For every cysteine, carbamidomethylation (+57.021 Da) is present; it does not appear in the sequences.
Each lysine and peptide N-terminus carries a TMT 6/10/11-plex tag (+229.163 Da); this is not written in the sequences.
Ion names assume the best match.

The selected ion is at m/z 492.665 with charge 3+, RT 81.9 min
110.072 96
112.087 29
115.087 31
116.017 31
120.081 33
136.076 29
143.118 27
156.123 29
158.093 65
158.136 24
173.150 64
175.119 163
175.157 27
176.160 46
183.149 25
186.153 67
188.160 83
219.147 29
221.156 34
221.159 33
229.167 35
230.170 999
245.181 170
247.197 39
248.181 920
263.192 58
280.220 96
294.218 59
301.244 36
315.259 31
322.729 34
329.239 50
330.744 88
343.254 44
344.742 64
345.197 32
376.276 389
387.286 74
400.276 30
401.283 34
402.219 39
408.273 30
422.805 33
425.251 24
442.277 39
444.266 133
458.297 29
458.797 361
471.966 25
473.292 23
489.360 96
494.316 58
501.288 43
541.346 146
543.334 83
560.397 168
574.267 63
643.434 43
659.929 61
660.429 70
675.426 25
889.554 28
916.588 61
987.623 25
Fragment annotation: 376.276 = y1, 489.360 = y2, 245.181 = y2 2+, 560.397 = y3, 675.426 = y4, 889.554 = y6, 294.218 = b1 2+, 344.742 = b2 2+, 401.283 = b3 2+, 916.588 = b4, 458.797 = b4 2+, 987.623 = b5, 494.316 = b5 2+, 230.170 = tag ion
Peptide call: KTLDAIK
Certainty: very high, 99%
Competing matches: -
Cleavages seen: 6 of 6; Measured neutral mass: 1474.973 Da; Order not shown by the fragments: none

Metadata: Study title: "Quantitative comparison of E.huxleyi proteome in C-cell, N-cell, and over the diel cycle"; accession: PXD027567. The sample is from Emiliania huxleyi. The protease used was trypsin. How were the spectra acquired? On Q Exactive HF, using HCD.